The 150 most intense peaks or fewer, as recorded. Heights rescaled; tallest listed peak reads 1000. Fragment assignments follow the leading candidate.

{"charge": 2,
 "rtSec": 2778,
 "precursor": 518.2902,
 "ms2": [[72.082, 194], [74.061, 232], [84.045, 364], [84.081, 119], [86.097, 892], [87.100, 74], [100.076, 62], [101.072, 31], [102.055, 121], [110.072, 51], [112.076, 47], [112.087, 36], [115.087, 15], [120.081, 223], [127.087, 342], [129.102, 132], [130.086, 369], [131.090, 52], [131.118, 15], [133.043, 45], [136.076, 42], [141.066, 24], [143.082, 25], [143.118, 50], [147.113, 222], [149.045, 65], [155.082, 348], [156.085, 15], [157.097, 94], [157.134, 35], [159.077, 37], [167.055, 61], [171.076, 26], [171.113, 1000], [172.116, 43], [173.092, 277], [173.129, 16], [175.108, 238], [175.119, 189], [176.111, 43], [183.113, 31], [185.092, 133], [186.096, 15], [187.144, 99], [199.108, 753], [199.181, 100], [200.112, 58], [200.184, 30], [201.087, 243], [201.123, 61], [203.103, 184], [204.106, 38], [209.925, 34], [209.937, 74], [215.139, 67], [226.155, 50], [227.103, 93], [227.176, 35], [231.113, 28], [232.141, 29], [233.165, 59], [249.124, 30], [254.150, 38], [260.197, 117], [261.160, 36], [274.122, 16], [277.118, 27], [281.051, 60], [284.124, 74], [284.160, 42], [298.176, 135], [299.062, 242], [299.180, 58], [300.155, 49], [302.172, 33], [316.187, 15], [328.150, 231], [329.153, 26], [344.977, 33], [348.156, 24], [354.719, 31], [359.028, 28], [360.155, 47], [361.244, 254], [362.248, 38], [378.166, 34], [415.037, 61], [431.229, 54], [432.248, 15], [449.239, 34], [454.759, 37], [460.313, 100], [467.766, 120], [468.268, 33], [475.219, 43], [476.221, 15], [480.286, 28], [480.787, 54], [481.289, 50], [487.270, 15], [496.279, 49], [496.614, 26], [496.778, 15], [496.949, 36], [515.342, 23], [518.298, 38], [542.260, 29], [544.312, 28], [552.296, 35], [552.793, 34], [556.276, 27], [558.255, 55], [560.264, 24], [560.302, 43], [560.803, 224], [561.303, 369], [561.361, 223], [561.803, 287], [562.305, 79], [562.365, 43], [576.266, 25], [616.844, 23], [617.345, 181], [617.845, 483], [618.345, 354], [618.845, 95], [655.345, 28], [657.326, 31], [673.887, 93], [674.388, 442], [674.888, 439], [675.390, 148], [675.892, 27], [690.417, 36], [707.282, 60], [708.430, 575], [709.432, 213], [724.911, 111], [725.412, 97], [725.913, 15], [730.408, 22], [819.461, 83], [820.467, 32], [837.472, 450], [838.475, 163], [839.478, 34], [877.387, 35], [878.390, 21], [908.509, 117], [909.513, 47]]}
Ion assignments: y1+ 147.113 | y2+ 260.197 | y3+ 361.244 | y4+ 460.313 | y5+ 561.361 | y6+ 708.430 | y6++ 354.719 | y7+ 837.472 | y8+ 908.509 | y8++ 454.759 | b2+ 199.108 | b3+ 328.150 | b4+ 475.219 | b5+ 576.266 | y1-H2O+ 129.102 | y1-NH3+ 130.086 | y6-H2O+ 690.417 | y7-H2O+ 819.461 | b5-H2O+ 558.255 | b6-H2O+ 657.326 | a1+ 100.076 | a2+ 171.113 | a3+ 300.155 | AE-CO internal 173.092 | TV-CO internal 173.129 | TV-H2O internal 183.113 | TL-CO internal 187.144 | AE internal 201.087 | TV internal 201.123 | TL internal 215.139 | FT-H2O internal 231.113 | FT internal 249.124 | EF internal 277.118 | TVT-H2O internal 284.160 | TVT internal 302.172 | AEF internal 348.156 | EFT-H2O internal 360.155 | EFT internal 378.166 | FTVT internal 449.239 | imm V 72.082 | imm T 74.061 | imm E-H2O 84.045 | imm K-NH3 84.081 | imm L/I 86.097 | imm E 102.055 | imm F 120.081 | imm L/I iso1 87.100 | y1-NH3+ iso1 131.090 | a2+ iso1 172.116 | b2+ iso1 200.112 | b3+ iso1 329.153 | y3+ iso1 362.248 | b4+ iso1 476.221 | y5+ iso1 562.365 | y6+ iso1 709.432 | y7-H2O+ iso1 820.467 | y7+ iso1 838.475 | y7+ iso2 839.478 | y8+ iso1 909.513
Sequence: [+26.0157]-TAEFTVTLK
Conf.: likely

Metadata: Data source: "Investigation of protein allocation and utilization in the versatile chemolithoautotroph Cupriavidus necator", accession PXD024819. In terms of species, the sample is from Cupriavidus necator H16. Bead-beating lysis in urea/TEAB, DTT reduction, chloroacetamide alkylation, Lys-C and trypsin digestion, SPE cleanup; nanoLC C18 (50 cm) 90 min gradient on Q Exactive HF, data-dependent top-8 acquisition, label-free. Recorded for this sample: strain: H16 (DSM 428); genome: GCA_000009285.2; material: whole cells; setting: chemostat steady state; medium: minimal medium, ammonium limitation (fructose carbon source); dilution rate: 0.25 per hour. Proteolysis was carried out with trypsin. Setup: Q Exactive HF, HCD.